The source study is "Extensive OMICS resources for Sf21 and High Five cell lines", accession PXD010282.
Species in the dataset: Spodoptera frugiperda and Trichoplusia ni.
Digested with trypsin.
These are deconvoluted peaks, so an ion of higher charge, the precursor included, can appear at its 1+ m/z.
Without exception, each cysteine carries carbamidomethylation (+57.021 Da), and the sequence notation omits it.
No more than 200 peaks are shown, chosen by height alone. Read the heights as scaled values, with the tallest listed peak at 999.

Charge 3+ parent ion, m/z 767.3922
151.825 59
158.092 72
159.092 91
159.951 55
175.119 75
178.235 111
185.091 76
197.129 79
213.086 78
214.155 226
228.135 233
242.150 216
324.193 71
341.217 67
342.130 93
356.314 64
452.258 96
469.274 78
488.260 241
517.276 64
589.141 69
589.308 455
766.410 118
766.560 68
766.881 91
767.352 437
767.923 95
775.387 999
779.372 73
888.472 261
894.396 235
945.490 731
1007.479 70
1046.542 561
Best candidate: QIVQVSEPSGTQTGLWTAQNR, probability 0.99
Cleavages seen: 10 of 20 | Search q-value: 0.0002 | From protein: Venom dipeptidyl peptidase 4 (LOC113507516, A0A7E5X0F6) | Species: Trichoplusia ni | Order not fixed by the main ion series: Q1-I2, V5-Q12, A18-N20
Fragment matches: 158.092 is y1-NH3; 159.092 is imm(W); 175.119 is y1; 185.091 is PS internal; 214.155 is a2; 228.135 is VQ internal; 242.150 is b2; 324.193 is b3-NH3; 341.217 is b3; 469.274 is b4; 488.260 is y4; 589.308 is y5; 775.387 is y6; 888.472 is y7; 945.490 is y8; 1046.542 is y9